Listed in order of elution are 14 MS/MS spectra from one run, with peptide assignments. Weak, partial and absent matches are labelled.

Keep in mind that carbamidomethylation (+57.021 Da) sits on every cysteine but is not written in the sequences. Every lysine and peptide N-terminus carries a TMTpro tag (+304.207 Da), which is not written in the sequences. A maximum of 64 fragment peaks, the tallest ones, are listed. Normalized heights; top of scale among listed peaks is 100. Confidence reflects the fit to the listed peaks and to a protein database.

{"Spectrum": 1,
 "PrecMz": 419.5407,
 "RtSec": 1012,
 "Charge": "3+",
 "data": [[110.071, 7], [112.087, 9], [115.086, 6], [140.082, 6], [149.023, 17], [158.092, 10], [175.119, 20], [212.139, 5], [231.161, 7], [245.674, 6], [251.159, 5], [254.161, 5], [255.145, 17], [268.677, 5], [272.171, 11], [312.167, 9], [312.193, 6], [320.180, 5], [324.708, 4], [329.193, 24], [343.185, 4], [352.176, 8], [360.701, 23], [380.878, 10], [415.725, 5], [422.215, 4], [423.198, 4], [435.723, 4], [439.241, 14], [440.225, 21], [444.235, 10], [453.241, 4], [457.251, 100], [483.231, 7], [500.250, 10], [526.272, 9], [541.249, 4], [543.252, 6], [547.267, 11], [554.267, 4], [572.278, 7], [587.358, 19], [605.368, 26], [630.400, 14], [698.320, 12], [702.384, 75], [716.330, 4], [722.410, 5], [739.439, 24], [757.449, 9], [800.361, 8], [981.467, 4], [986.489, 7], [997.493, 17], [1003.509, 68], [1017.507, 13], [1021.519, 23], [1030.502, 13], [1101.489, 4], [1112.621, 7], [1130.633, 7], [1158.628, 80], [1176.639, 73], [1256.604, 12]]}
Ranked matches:
1. S(ph)DRGGGAPR 25%
2. S(ph)DGRGGAPR 5%
These differ by one swap of neighbours.
Labelled peaks (top candidate): 112.087 Imm-R-NH3, 158.092 y1-NH3, 175.119 y1, 254.161 y2-H2O, 255.145 y2-NH3, 272.171 y2, 440.225 y5-NH3, 444.235 b7-H3PO4 2+, 457.251 y5, 702.384 b4-H3PO4, 800.361 b4, 1256.604 p

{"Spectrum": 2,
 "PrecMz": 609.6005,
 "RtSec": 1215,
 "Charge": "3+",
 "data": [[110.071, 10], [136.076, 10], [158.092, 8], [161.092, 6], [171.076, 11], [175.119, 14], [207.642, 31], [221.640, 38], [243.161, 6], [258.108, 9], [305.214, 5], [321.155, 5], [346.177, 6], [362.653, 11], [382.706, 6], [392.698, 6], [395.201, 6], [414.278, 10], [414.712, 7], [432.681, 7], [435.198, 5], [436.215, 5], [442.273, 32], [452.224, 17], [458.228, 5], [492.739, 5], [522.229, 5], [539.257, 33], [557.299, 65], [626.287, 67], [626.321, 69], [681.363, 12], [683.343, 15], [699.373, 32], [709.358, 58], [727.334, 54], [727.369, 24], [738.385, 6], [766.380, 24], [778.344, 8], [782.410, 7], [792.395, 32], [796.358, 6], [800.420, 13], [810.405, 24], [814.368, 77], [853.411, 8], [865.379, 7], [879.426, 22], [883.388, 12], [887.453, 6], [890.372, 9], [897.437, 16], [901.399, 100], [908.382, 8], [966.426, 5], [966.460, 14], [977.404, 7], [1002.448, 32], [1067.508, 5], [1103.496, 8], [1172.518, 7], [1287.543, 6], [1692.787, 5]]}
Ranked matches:
1. HTS(ph)TDYTSSSSNR 25%
2. HT(ph)STDYTSSSSNR 10%
Same sequence; the site is what is uncertain.
Labelled peaks (top candidate): 110.071 Imm-H, 136.076 Imm-Y, 158.092 y1-NH3, 175.119 y1, 221.640 b1 2+, 305.214 tag ion, 414.278 a1, 414.712 b5-H3PO4 2+, 442.273 b1, 883.388 y8-H2O, 901.399 y8, 908.382 b5-H2O, 1287.543 y12-H3PO4

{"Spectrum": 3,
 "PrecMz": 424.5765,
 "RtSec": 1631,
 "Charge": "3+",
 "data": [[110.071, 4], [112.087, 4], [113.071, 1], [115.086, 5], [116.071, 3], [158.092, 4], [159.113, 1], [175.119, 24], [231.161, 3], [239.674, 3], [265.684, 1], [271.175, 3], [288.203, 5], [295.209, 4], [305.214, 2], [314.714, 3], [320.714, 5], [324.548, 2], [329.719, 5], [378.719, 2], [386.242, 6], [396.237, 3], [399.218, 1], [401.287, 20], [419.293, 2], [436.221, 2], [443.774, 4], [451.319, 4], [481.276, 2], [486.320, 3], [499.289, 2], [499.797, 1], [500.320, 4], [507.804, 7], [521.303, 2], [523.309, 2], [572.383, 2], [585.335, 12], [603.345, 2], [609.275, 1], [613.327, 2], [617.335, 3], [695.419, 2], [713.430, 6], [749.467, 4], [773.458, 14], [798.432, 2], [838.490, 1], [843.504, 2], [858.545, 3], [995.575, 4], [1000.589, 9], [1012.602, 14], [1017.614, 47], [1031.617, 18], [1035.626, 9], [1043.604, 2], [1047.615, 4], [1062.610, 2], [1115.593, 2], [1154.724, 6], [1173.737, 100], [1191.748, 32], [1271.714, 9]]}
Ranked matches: unassigned

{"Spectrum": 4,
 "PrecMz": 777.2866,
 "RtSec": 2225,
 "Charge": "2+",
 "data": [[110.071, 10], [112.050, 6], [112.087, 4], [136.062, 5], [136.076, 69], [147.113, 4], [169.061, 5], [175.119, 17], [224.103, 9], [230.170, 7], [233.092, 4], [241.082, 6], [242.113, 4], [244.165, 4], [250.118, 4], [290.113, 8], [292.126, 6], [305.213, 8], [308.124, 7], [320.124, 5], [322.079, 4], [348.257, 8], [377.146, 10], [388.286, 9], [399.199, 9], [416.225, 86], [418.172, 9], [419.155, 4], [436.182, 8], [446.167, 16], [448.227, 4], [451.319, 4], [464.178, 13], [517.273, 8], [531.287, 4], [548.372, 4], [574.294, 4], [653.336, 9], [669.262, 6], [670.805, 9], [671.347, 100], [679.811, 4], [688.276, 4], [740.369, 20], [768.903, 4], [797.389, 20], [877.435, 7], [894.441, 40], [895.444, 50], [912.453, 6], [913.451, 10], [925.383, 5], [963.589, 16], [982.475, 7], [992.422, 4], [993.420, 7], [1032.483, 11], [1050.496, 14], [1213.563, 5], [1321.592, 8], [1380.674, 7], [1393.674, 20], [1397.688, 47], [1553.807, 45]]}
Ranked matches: unknown

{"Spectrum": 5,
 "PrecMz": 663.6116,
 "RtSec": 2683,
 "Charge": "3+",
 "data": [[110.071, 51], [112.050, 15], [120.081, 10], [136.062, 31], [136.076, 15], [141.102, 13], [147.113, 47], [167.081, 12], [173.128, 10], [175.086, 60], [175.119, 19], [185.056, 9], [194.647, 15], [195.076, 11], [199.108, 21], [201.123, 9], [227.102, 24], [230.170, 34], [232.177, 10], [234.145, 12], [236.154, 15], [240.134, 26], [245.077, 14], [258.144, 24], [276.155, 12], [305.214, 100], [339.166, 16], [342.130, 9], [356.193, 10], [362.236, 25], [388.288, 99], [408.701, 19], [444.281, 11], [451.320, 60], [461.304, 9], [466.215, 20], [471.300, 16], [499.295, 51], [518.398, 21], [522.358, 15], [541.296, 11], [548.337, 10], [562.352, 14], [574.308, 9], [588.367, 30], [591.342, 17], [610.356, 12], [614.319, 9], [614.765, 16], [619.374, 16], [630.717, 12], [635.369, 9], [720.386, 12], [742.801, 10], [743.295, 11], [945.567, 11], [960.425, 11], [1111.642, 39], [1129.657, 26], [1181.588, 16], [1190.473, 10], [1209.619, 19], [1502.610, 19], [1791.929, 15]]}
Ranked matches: no confident match

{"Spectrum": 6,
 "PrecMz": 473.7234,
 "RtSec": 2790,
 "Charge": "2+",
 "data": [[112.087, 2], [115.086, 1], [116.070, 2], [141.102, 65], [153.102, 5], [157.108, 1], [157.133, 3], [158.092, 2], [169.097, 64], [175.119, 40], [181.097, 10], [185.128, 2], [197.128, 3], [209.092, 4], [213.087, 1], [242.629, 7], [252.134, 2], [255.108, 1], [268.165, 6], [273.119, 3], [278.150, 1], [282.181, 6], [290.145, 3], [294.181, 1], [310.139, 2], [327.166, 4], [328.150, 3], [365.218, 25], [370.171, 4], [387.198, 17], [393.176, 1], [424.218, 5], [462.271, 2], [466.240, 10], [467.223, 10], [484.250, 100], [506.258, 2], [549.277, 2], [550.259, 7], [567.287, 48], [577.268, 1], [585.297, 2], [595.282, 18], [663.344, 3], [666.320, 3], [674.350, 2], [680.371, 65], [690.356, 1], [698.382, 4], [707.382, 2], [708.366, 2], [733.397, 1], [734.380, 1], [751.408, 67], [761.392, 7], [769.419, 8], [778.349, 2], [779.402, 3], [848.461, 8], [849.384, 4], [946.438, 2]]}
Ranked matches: no confident match

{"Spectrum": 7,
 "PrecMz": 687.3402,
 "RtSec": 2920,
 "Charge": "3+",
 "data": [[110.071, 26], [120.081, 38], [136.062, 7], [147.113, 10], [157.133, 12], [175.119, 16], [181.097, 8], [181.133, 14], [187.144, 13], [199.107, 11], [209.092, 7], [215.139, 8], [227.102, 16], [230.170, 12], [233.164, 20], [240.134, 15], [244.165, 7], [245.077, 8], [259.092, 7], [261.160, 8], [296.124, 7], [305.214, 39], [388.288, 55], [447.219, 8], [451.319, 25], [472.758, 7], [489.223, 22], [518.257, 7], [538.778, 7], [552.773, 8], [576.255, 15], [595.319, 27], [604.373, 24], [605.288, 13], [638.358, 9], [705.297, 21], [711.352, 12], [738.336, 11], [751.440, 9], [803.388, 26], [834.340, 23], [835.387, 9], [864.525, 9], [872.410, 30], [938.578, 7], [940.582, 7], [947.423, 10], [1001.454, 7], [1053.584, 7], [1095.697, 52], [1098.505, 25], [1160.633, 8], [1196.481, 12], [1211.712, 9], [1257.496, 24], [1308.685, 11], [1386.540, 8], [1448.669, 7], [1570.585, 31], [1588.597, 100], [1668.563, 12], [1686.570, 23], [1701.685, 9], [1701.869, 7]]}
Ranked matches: no confident match

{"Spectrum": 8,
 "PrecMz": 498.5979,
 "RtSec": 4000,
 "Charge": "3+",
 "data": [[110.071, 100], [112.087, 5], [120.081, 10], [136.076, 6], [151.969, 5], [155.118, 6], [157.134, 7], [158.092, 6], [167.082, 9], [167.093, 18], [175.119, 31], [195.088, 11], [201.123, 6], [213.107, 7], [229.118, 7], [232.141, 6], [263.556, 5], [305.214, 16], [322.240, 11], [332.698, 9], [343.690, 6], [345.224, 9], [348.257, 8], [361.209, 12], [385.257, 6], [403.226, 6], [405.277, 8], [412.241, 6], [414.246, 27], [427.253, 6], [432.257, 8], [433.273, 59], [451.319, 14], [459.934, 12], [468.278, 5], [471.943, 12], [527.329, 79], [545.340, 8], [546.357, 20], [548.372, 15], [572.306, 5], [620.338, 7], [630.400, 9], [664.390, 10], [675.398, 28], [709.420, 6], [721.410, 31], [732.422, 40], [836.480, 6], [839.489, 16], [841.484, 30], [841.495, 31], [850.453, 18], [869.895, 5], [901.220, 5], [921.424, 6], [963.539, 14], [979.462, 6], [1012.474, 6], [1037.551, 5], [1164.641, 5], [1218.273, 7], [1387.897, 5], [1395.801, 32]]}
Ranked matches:
1. QLEGHLS(ph)LGR 99%
Intensity explained: 59%
Labelled peaks: 110.071 Imm-H, 112.087 Imm-R-NH3, 158.092 y1-NH3, 167.093 int GH-CO, 175.119 y1, 195.088 int GH, 232.141 y2, 305.214 tag ion, 332.698 y6-H3PO4 2+, 345.224 y3, 361.209 y7-H3PO4 2+, 405.277 a1, 414.246 y4-H3PO4, 433.273 b1, 527.329 y5-H3PO4, 546.357 b2, 664.390 y6-H3PO4, 675.398 b3, 721.410 y7-H3PO4, 732.422 b4, 850.453 y8-H3PO4, 963.539 y9-H3PO4

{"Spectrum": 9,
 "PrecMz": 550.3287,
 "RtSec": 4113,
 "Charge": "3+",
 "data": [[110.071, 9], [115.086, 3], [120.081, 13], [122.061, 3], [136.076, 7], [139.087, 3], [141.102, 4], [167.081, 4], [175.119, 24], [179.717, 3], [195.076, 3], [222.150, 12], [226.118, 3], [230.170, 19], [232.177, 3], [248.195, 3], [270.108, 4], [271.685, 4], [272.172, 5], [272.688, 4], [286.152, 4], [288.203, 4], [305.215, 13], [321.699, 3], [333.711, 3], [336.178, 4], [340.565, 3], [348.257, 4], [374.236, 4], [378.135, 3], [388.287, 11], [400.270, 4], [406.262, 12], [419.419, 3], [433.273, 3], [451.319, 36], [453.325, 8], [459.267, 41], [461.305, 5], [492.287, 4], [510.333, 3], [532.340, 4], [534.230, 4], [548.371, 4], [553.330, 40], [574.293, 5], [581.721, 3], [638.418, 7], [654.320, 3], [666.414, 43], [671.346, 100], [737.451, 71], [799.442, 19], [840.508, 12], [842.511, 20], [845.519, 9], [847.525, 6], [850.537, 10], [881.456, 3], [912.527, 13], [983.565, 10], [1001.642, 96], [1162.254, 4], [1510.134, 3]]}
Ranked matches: not identified

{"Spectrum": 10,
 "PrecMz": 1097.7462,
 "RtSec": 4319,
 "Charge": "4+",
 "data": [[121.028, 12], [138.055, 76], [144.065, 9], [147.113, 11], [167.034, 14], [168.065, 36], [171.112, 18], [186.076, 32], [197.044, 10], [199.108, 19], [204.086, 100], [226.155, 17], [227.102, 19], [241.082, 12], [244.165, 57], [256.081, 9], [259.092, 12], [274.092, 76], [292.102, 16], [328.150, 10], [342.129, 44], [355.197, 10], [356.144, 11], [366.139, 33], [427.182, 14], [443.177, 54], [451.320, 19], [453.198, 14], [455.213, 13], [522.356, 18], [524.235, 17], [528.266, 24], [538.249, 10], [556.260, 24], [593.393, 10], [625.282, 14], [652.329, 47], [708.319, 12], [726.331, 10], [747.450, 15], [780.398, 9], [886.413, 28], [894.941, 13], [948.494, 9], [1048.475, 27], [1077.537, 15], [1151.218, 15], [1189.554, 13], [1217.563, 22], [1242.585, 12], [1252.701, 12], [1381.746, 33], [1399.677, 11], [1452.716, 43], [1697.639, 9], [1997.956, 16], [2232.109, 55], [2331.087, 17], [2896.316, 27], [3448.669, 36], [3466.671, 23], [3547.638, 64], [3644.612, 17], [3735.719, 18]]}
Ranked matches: unassigned

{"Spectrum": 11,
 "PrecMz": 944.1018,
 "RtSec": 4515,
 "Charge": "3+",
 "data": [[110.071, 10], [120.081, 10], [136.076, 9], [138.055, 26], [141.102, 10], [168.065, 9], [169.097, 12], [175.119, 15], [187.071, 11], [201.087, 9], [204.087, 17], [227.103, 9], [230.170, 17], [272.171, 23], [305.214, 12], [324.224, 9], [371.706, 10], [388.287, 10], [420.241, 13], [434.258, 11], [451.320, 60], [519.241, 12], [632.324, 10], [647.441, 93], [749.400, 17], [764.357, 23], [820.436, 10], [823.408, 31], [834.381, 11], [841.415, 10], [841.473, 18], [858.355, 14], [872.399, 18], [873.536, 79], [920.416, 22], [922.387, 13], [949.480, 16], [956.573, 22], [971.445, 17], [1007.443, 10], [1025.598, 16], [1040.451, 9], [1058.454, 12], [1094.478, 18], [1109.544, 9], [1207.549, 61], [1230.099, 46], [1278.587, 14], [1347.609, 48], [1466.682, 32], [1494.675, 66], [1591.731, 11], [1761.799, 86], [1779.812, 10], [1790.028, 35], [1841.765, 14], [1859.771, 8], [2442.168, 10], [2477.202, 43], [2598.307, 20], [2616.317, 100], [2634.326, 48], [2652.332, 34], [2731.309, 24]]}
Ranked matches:
1. DSEGRNEDAS(ph)FPST(ph)PEPVK 70%
2. DSEGRNEDASFPS(ph)T(ph)PEPVK 20%
3. DSEGRNEDAS(ph)FPS(ph)TPEPVK 5%
Same sequence; the site is what is uncertain.
Labelled peaks (top candidate): 120.081 Imm-F, 305.214 tag ion, 324.224 y3 2+, 420.241 b1, 451.320 y1, 647.441 y3, 873.536 y5, 956.573 y6-H3PO4, 1207.549 b8, 1278.587 b9, 1347.609 b10-H3PO4, 1494.675 b11-H3PO4, 1591.731 b12-H3PO4, 1859.771 b14-H3PO4

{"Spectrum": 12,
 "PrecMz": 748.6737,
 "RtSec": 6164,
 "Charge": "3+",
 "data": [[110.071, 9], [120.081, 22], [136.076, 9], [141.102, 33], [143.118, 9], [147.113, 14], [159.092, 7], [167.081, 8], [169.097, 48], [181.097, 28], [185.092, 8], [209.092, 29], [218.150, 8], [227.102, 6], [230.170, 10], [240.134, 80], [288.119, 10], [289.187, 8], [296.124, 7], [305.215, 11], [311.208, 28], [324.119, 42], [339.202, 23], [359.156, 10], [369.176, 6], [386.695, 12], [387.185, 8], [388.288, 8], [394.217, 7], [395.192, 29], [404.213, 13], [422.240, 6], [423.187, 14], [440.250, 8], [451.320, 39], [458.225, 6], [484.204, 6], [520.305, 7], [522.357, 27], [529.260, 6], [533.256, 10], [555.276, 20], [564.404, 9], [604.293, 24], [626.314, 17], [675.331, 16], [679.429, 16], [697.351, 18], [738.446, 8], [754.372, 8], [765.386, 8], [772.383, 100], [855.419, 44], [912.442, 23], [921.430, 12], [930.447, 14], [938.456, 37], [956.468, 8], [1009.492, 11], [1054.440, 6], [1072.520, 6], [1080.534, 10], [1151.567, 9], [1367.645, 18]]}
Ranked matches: no confident match

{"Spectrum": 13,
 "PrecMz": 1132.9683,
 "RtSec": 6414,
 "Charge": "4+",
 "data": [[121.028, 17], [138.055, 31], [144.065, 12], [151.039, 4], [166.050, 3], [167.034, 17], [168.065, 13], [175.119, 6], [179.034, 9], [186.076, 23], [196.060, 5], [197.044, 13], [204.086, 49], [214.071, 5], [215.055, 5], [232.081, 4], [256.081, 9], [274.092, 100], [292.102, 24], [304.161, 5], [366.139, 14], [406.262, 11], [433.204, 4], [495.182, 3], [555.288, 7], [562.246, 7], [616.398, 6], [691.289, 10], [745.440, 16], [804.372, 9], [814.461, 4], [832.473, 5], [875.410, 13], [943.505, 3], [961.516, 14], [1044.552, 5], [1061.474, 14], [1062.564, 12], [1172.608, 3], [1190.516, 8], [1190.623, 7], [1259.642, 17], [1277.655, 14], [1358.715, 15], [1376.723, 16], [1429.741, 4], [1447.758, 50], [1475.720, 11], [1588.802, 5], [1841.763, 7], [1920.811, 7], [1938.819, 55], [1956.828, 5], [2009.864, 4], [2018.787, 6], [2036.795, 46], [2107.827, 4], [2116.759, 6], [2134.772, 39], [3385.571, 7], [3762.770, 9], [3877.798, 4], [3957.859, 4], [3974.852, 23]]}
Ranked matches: unidentified

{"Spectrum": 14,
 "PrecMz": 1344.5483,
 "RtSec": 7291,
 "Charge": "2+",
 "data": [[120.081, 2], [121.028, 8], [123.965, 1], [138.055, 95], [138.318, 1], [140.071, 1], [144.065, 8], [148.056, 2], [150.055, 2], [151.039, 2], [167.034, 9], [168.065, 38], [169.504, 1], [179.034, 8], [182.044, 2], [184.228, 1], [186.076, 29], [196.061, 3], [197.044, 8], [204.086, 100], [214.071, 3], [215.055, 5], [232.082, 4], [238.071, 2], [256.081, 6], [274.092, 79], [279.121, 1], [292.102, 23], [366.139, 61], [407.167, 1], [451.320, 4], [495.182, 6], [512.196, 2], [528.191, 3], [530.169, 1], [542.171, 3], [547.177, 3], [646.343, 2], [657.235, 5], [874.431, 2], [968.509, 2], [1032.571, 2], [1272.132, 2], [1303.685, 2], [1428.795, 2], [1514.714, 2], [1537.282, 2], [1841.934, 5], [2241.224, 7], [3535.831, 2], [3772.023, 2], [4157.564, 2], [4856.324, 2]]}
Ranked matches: no confident match

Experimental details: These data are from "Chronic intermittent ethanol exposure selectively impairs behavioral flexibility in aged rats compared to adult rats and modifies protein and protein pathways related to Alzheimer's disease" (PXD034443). The origin of the sample is Rattus norvegicus. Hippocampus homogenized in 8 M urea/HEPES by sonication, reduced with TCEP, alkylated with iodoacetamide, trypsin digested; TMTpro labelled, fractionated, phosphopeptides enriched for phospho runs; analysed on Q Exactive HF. Conditions of this sample: material: hippocampus; time: young adult (8 weeks old at start); extract: phosphopeptide enrichment; tmt mix: ethanol gavage and water gavage rats; fraction: 3. The digest was prepared with trypsin. Measured on Q Exactive HF.